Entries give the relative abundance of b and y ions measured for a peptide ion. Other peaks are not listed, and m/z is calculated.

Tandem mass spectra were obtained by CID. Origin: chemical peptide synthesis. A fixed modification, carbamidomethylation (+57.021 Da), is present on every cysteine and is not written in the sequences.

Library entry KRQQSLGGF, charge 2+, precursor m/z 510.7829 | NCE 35
166.086 [49] "y1";
223.108 [25] "y2";
271.164 [6] "b4++";
280.129 [33] "y3";
285.203 [18] "b2";
314.680 [12] "b5++";
371.222 [53] "b6++";
393.213 [88] "y4";
399.733 [33] "b7++";
413.262 [20] "b3";
428.243 [100] "b8++";
446.735 [6] "y8++";
480.245 [31] "y5";
541.320 [49] "b4";
608.304 [4] "y6";
628.353 [20] "b5";
736.362 [8] "y7";
741.437 [57] "b6";
798.458 [16] "b7";
855.480 [20] "b8";
892.464 [24] "y8"

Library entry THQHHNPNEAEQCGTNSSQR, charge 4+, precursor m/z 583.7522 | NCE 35
365.829 [17] "b9+++";
378.170 [28] "b6++";
390.210 [22] "y3";
432.522 [17] "b11+++";
455.196 [11] "y8++";
475.208 [50] "b12+++";
477.242 [33] "y4";
483.718 [6] "b8++";
519.225 [11] "y9++";
528.552 [78] "b13+++";
548.239 [33] "b9++";
591.284 [17] "y5";
619.265 [28] "y11++";
648.279 [100] "b11++";
692.332 [22] "y6";
712.309 [39] "b12++";
719.963 [6] "b19+++";
749.354 [17] "y7";
755.333 [11] "b6";
792.324 [28] "b13++";
820.835 [11] "b14++";
871.358 [6] "b15++"

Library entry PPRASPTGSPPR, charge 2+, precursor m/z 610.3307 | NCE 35
175.119 [3] "y1";
195.113 [3] "b2";
272.172 [2] "y2";
307.666 [3] "y6++";
351.214 [10] "b3";
356.193 [2] "y7++";
369.224 [21] "y3";
382.706 [2] "b8++";
422.251 [5] "b4";
426.222 [3] "b9++";
435.227 [1] "y9++";
456.257 [5] "y4";
474.749 [8] "b10++";
509.283 [7] "b5";
513.278 [100] "y5";
523.275 [8] "b11++";
561.804 [46] "y11++";
707.383 [3] "b7";
711.378 [22] "y7";
764.405 [8] "b8";
798.410 [19] "y8";
851.437 [31] "b9";
869.448 [58] "y9";
948.490 [2] "b10";
1025.549 [2] "y10";
1045.542 [8] "b11"

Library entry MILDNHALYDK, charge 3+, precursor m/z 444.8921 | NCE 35
245.132 [8] "b2";
425.203 [2] "y3";
430.717 [8] "y7++";
473.243 [1] "b4";
488.230 [3] "y8++";
536.268 [4] "b9++";
538.287 [1] "y4";
544.772 [100] "y9++";
601.314 [17] "y10++";
609.324 [1] "y5"

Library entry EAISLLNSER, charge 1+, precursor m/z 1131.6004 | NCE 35
391.194 [4] "y3";
401.203 [3] "b4";
505.237 [5] "y4";
514.287 [7] "b5";
618.321 [7] "y5";
627.371 [7] "b6";
731.405 [9] "y6";
741.414 [4] "b7";
818.437 [9] "y7";
828.446 [2] "b8";
931.521 [7] "y8";
957.489 [3] "b9";
1002.558 [100] "y9"

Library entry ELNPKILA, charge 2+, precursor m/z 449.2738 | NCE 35
203.139 [25] "y2";
243.134 [17] "b2";
271.189 [3] "y5++";
316.223 [5] "y3";
328.211 [23] "y6++";
357.177 [23] "b3";
384.753 [3] "y7++";
404.750 [27] "b7++";
444.318 [2] "y4";
541.371 [100] "y5";
655.414 [48] "y6";
695.409 [13] "b6";
808.493 [20] "b7"

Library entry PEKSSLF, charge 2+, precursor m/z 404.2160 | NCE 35
166.086 [100] "y1";
227.103 [23] "b2";
279.170 [13] "y2";
321.676 [31] "b6++";
355.198 [20] "b3";
355.690 [4] "y6++";
366.202 [2] "y3";
442.230 [11] "b4";
453.234 [2] "y4";
529.262 [6] "b5";
581.329 [52] "y5";
642.346 [99] "b6";
710.372 [40] "y6"